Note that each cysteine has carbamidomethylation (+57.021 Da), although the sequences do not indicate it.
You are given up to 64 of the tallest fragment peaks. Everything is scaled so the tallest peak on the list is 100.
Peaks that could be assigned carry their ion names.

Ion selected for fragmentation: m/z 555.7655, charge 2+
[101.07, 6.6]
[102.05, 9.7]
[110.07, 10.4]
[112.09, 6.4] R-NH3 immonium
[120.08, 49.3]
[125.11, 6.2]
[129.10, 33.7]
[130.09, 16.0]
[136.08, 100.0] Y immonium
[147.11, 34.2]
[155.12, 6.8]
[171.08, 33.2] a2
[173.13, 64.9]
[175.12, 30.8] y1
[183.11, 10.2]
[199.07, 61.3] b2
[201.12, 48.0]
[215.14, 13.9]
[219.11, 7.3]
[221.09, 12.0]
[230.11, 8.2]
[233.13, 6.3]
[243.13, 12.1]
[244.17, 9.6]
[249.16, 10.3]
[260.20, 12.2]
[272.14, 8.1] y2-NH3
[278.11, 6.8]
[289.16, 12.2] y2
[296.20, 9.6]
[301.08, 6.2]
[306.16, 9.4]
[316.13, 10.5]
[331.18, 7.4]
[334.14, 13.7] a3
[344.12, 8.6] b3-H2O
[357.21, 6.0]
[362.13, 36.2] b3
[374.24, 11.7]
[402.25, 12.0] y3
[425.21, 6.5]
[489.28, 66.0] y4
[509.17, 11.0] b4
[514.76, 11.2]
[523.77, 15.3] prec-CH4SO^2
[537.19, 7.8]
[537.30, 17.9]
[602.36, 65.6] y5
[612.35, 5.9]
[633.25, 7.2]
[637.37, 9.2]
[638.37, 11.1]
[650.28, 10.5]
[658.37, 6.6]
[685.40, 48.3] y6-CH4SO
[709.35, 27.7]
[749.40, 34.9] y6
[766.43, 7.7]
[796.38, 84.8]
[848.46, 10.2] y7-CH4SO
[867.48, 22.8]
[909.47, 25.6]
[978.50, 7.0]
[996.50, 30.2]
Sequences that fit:
  [Delta:H(2)C(2)]-DGYM[Oxidation]LSLNR, probability 90%
Modified residues: an acetaldehyde adduct on the N-terminus and oxidation on M4; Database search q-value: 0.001; Protein: Fetuin-B (Fetub, Q9QXC1); Residues: 61-69; Species: Mus musculus; Order not fixed by the main ion series: D1-G2

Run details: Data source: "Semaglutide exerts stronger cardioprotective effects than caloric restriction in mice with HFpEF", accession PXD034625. The sample is from Mus musculus. Recorded for this sample: material: blood plasma. Proteolysis was carried out with trypsin. Fragmentation was done with HCD.